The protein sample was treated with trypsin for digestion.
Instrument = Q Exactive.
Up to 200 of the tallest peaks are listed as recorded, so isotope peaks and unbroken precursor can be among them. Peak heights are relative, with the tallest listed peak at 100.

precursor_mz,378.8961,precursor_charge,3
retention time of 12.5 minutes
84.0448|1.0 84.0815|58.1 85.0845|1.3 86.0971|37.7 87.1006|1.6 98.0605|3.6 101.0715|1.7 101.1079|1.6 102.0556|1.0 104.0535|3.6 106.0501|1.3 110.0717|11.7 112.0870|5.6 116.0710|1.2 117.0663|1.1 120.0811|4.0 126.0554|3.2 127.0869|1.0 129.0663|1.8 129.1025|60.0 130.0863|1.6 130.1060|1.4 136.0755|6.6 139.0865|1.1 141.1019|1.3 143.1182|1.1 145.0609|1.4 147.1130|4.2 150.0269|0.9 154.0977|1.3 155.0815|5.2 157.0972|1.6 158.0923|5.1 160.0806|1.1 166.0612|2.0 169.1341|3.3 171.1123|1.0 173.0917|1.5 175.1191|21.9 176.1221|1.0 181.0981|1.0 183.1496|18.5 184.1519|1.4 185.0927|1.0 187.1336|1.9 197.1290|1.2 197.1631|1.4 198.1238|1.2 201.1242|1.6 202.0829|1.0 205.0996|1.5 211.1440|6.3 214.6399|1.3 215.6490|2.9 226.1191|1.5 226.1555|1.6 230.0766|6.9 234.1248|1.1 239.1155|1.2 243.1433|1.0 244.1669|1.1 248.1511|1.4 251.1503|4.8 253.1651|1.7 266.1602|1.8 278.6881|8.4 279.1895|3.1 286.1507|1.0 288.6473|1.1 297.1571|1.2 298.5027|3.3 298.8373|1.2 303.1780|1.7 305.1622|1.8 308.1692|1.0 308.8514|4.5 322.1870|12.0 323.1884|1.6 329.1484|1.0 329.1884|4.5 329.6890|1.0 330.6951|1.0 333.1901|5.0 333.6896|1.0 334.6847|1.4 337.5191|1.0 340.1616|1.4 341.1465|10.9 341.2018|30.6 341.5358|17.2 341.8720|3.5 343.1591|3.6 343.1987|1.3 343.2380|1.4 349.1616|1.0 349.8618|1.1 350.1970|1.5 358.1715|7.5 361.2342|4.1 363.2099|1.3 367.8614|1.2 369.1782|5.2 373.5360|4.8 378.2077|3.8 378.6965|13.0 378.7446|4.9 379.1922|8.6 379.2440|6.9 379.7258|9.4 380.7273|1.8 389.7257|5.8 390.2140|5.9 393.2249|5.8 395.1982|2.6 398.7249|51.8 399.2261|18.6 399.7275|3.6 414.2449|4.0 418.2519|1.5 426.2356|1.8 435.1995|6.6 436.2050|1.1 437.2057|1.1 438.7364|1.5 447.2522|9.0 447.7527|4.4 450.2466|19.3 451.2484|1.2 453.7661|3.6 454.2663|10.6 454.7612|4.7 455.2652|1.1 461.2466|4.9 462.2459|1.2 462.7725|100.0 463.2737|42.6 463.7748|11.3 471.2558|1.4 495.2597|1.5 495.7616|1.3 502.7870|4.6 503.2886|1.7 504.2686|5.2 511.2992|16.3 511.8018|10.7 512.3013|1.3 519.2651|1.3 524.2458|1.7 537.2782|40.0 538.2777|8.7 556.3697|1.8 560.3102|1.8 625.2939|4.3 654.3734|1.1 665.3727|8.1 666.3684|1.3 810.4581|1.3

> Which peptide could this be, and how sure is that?
LPPGVDRPRK (0.99)

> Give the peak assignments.
- 462.7725: y8²⁺
- 129.1025: y1-H2O
- 84.0815: K-NH3 immonium
- 463.2737: y8²⁺+i
- 86.0971: L/I immonium
- 341.2018: y9³⁺
- 183.1496: a2
- 341.5358: y9³⁺+i
- 511.2992: y9²⁺
- 463.7748: y8²⁺+2i
- 511.8018: y9²⁺+i
- 278.6881: y4²⁺
- 211.1440: b2
- 112.0870: R-NH3 immonium
- 369.1782: int(PGVD)
- 502.7870: y9-NH3²⁺
- 308.8514: y8³⁺
- 147.1130: y1
- 414.2449: y7²⁺
- 453.7661: y8-H2O²⁺
- 341.8720: y9³⁺+2i
- 279.1895: y4²⁺+i
- 556.3697: y4
- 503.2886: y9-NH3²⁺+i
- 101.1079: K immonium
- 87.1006: L/I immonium+i
- 130.0863: y1-NH3
- 130.1060: y1-H2O+i
- 184.1519: a2+i
- 85.0845: K-NH3 immonium+i
- 810.4581: y7-NH3
- 512.3013: y9²⁺+2i
- 654.3734: y5-NH3
Probable co-eluting peptide: KNDLKSGAFR, 3+, precursor 379.21. Ions: y1 175.1191, b2 243.1433, y2 322.1870, b3 358.1715, y3 393.2249, y4 450.2466, b4 471.2558, y5 537.2782, y6 665.3727